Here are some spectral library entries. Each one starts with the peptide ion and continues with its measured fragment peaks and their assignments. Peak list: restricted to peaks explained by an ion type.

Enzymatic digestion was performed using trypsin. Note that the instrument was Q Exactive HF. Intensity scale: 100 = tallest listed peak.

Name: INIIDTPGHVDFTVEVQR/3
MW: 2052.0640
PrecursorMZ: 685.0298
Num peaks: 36
173.128 6 TV-CO internal
175.119 18 y1
183.112 18 TV-H2O internal
199.180 12 II-CO internal
200.139 22 a2
201.123 10 TV internal
211.107 14 b2-NH3
227.175 5 II internal
228.134 100 b2
229.116 4 ID internal
237.134 3 HV internal
292.140 11 PGH internal
341.218 16 b3
391.206 10 PGHV internal
402.244 10 y3
506.234 7 PGHVD internal
531.287 7 y4
615.318 16 y10²⁺
643.823 8 y11²⁺
683.343 7 y12-H2O²⁺
692.353 58 y12²⁺
731.403 11 y6
742.877 22 y13²⁺
791.381 11 y14-H2O²⁺
800.392 10 y14²⁺
847.926 6 y15-H2O²⁺
848.426 7 y15-NH3²⁺
856.934 21 y15²⁺
878.471 22 y7
913.472 10 y16²⁺
970.484 6 y17²⁺
993.498 46 y8
1092.565 34 y9
1229.623 7 y10
1286.661 10 y11
1383.706 17 y12
Confidence: firm, 99%

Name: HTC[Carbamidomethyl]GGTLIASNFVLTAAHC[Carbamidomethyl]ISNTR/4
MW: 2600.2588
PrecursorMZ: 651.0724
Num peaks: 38
185.128 13 IA internal
185.165 12 VL-CO internal
197.129 10 TL-H2O internal
199.180 11 LI-CO internal
201.124 20 IS internal
202.083 20 SN internal
213.160 12 VL internal
215.139 11 TL internal
227.175 11 LI internal
239.114 9 b2
244.129 9 TAA internal
276.167 25 y2
349.150 12 SNF internal
355.159 13 b7-H2O²⁺
420.705 8 b8²⁺
421.207 9 b8²⁺+i
444.212 11 y7²⁺
477.242 10 y4
565.771 23 y10²⁺
590.332 11 y5
596.218 39 b6-H2O
614.231 40 b6
622.314 39 y11²⁺
671.846 31 y12²⁺
709.310 44 b7-H2O
727.317 100 b7
745.384 25 y13²⁺
750.360 36 y6
840.402 24 b8
872.927 8 y16-NH3²⁺
881.433 10 y16²⁺
881.930 20 y16²⁺+i
887.411 46 y7
911.439 23 b9
958.452 28 y8
1029.480 39 y9
1130.531 54 y10
1243.619 39 y11
Confidence: firm, 99%